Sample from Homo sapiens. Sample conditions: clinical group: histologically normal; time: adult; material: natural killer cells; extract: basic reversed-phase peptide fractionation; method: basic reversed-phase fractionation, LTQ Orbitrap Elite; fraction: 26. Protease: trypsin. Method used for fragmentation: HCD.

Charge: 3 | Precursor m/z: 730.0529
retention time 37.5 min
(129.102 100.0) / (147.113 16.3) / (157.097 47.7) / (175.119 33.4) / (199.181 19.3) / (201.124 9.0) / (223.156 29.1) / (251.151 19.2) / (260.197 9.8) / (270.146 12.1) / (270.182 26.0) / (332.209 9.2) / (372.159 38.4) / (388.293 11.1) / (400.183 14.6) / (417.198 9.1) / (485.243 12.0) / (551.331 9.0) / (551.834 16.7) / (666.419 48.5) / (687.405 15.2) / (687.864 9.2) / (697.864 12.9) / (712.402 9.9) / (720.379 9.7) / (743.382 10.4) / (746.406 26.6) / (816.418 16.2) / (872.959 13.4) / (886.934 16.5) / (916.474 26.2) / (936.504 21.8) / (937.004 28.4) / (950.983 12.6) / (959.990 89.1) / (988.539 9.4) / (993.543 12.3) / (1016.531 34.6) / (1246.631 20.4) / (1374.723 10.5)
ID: [+43.0058]-IISSIEQKEENKGGEDKLK
Estimated confidence: confident, 99%
PTMs: carbamylation on the N-terminus
Elemental formula: C92H158N26O35
Calculated monoisotopic mass: 2187.1383 Da
Precursor error: -0.6 ppm
Share of listed intensity explained: 57%
Bonds covered: 12 of 18
Neutral mass: 2187.137 Da
Order not fixed by the main ion series: E6-Q7, N11-K12, G13-D16
Ion assignments: 129.10: a1, 147.11: y1, 157.10: b1, 201.12: internal IS, 260.20: y2, 270.18: b2, 388.29: y3, 417.20: internal SSIE, 687.86: y12++, 743.38: y13-NH3++, 746.41: y7, 816.42: y14++, 872.96: y15++, 916.47: y16++, 950.98: y17-H2O++, 959.99: y17++, 988.54: y9, 1016.53: y18++, 1246.63: y11, 1374.72: y12